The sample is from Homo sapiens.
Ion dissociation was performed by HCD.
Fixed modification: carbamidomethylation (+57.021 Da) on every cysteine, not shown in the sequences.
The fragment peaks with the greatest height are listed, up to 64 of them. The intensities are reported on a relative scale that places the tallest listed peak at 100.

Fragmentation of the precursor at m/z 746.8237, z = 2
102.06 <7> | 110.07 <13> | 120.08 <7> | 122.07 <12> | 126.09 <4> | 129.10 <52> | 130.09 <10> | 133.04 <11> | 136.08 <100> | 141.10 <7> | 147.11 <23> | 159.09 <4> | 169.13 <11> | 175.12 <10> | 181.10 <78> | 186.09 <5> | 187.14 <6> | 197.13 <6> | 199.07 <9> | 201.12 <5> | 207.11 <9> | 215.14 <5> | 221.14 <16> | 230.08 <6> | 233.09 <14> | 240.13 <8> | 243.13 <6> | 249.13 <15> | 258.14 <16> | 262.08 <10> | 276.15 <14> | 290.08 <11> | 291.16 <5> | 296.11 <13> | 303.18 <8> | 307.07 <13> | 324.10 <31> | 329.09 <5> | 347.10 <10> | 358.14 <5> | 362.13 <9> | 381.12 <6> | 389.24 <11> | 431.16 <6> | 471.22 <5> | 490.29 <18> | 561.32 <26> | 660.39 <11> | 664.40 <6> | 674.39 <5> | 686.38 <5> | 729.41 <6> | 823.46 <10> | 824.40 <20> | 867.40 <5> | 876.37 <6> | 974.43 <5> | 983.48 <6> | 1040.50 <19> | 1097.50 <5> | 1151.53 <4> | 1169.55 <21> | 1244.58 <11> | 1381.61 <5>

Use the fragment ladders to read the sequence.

From precursor m/z 746.8237 and charge 2+, the neutral mass comes to 1491.633 Da.

y ladder, read from the C-terminal end, beginning with water plus a proton (19.018):
y1 147.11: +128.09 = K
y2 276.15: +129.04 = E
y3 389.24: +113.09 = L/I
y4 490.29: +101.05 = T
y5 561.32: +71.03 = A
y6 660.39: +99.07 = V
y7 823.46: +163.07 = Y
y8 983.48: +160.02 = C(+57.02)
y9 1040.50: +57.02 = G
y10 1169.55: +129.05 = E
Last y ion to MH+: 323.09 = a gap consistent with C(+57.02) + Y

The steps fix <gap 323.09>EGCYVATLEK, where a mass stands for residues that they leave open. Any L could be I.

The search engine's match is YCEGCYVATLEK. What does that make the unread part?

323.09 = YC(+57.02) (calculated 323.094)
The whole peptide comes to 1491.637 Da, against 1491.633 measured.

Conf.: 0.99
Peaks accounted for:
- 136.08: imm. Y
- 129.10: y1-H2O
- 324.10: b2
- 561.32: y5
- 147.11: y1
- 1169.55: y10
- 1040.50: y9
- 490.29: y4
- 258.14: y2-H2O
- 276.15: y2
- 296.11: a2
- 389.24: y3
- 660.39: y6
- 133.04: imm. C(cam)
- 347.10: CEG internal
- 130.09: y1-NH3
- 823.46: y7
- 102.06: imm. E
- 381.12: GCY internal
- 983.48: y8
- 329.09: CEG-H2O internal
- 1151.53: y10-H2O